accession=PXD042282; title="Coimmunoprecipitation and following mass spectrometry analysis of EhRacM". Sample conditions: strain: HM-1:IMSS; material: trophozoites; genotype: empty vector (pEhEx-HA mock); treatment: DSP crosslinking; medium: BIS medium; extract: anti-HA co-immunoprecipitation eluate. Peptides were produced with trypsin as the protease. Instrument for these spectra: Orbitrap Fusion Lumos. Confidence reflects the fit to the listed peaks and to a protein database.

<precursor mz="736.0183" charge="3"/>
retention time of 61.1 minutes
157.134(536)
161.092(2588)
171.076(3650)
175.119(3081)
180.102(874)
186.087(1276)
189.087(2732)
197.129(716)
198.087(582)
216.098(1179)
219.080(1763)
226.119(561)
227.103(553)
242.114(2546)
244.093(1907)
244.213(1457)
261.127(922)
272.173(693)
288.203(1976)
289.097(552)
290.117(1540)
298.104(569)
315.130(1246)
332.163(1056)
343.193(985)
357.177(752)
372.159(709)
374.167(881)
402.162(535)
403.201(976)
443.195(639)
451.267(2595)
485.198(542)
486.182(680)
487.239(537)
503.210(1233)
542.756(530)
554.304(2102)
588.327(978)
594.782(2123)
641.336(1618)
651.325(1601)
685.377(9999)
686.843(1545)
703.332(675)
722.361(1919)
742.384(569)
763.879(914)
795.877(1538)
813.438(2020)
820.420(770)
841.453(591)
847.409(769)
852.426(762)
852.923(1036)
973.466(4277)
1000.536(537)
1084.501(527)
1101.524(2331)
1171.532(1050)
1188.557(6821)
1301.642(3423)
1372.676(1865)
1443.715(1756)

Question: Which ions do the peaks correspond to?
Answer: 175.119: y1+, 288.203: y2+, 451.267: y3+, 588.327: y4+, 685.377: y5+, 343.193: y5++, 813.438: y6+, 973.466: y7+, 487.239: y7++, 1101.524: y8+, 1188.557: y9+, 594.782: y9++, 1301.642: y10+, 651.325: y10++, 1372.676: y11+, 686.843: y11++, 1443.715: y12+, 722.361: y12++, 795.877: y13++, 852.426: y14++, 189.087: b2+, 374.167: b4+, 503.210: b5+, 1084.501: y8-NH3+, 542.756: y8-NH3++, 1171.532: y9-NH3+, 763.879: y13-CH4SO++, 820.420: y14-CH4SO++, 171.076: b2-H2O+, 242.114: b3-H2O+, 485.198: b5-H2O+, 486.182: b5-NH3+, 161.092: a2+, 186.087: int(AN), 198.087: int(SQ-H2O), 216.098: int(SQ), 219.080: int(M[Oxidation]A), 226.119: int(QP), 244.093: int(NE), 261.127: int(LM[Oxidation]), 289.097: int(QC[Carbamidomethyl]), 290.117: int(M[Oxidation]AA), 315.130: int(ANE), 332.163: int(LM[Oxidation]A), 357.177: int(NEL), 402.162: int(SANE), 403.201: int(LM[Oxidation]AA), 852.923: y14++ isotope

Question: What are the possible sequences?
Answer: TSANELM[Oxidation]AALSQC[Carbamidomethyl]QPHYIR (99%)

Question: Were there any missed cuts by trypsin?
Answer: None.

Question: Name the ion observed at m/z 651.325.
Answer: m/z: 651.325 | Ion: y10++ | Description: the last 10 residues (LSQCQPHYIR), charge 2+

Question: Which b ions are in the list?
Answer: b2, b4 and b5.